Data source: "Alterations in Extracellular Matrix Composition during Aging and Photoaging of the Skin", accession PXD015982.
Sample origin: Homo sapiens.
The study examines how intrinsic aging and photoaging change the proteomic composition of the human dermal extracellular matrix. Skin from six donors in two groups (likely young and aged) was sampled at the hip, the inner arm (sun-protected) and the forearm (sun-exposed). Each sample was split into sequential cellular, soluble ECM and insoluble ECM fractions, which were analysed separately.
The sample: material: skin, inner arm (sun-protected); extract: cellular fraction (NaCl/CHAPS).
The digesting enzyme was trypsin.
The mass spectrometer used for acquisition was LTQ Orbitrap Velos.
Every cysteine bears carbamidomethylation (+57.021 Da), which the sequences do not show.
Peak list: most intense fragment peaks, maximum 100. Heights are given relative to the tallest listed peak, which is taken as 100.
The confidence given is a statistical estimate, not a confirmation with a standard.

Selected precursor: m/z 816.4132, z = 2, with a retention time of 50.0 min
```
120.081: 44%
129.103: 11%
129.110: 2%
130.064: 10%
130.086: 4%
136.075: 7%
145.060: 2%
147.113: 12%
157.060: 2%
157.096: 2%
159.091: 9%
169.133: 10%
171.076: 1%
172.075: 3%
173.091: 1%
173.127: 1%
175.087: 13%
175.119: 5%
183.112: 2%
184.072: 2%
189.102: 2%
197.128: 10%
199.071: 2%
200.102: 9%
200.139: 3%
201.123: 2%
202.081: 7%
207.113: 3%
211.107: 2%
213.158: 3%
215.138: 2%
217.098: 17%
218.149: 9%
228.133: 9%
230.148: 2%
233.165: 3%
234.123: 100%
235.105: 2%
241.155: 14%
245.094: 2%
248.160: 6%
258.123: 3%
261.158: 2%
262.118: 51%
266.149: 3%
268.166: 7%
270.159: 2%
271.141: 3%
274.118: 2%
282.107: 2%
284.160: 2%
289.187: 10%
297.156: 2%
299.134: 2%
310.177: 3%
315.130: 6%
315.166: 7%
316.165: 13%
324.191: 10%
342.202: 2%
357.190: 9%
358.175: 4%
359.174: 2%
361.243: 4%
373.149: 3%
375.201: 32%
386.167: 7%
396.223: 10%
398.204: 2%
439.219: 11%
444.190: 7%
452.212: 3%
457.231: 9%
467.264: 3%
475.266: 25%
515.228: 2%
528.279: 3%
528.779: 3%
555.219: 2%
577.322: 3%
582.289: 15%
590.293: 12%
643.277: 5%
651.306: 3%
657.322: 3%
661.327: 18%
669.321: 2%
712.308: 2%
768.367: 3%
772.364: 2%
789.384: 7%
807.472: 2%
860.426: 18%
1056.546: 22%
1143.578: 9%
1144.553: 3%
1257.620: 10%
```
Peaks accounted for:
y1+ +K 147.113
y2+ +A 218.149
y3+ +A 289.187
y4+ +W 475.266
y5+ +D 590.293
y6+ +A 661.327
y7+ +Q 789.384
y8+ +A 860.426
y10+ +PV 1056.546
y10++ 528.779
y11+ +S 1143.578
y12+ +N 1257.620
b2+ +NF 262.118
b3+ +I 375.201
y1-H2O+ 129.103
y1-NH3+ 130.086
y2-H2O+ 200.139
y2-NH3+ 201.123
y7-NH3+ 772.364
b2-NH3+ 245.094
b3-H2O+ 357.190
b3-NH3+ 358.175
a2+ 234.123
internal-PV-CO 169.133
internal-NS-H2O 184.072
internal-PV 197.128
internal-AQ 200.102
internal-NS 202.081
internal-IN 228.133
internal-FI-CO 233.165
internal-WA 258.123
internal-FI 261.158
internal-SPV-H2O 266.149
internal-PVA 268.166
internal-AQA 271.141
internal-SPV 284.160
internal-INS-H2O 297.156
internal-NSP 299.134
internal-QAD 315.130
internal-INS 315.166
internal-ADW 373.149
internal-AQAD 386.167
internal-PVAQ 396.223
internal-NSPV 398.204
internal-ADWA 444.190
internal-PVAQA 467.264
internal-PVAQAD 582.289
imm F 120.081
imm W 159.091
Match: NFINSPVAQADWAAK
Confidence: 99%
Competing matches: n/a
PTMs: none | Share of listed intensity explained: 73% | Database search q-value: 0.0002 | From protein: Myosin-11 (MYH11, P35749) | Measured neutral mass: 1630.812 Da